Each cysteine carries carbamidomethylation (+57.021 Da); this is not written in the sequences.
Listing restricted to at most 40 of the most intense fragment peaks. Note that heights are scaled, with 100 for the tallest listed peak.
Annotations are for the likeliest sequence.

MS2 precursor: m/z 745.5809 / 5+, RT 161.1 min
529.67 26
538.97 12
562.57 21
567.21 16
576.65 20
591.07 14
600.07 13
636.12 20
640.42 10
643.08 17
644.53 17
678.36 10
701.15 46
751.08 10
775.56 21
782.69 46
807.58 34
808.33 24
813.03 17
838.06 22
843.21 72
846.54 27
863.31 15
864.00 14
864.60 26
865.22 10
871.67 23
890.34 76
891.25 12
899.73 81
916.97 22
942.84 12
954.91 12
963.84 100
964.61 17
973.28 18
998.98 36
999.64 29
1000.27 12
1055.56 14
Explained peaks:
  782.69 y12(2+)
  846.54 y13(2+) +Q
  963.84 y15(2+) +FS
  998.98 y16(2+) +A
  1055.56 y17(2+) +I
  751.08 b13(2+)
  807.58 b14(2+) +L
  864.00 b15(2+) +I
  899.73 b16(2+) +A
  973.28 b17(2+) +F
  701.15 y11(2+) or b12(2+)
Sequence: FKDLGEEHFKGLVLIAFSQYLQQCPFDEHVK via the M+1 peak [moderate]
Precursor neutral mass: 3722.868 Da (M+1 peak)

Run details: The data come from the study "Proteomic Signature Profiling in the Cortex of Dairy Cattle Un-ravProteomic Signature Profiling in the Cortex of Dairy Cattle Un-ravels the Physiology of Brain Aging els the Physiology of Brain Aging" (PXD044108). Sample: Bos taurus. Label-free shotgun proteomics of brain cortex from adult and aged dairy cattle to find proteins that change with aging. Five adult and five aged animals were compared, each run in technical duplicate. Digestion enzyme: trypsin. Spectra were recorded on LTQ Orbitrap using CID fragmentation. Fragment m/z values are accurate only to about 0.5.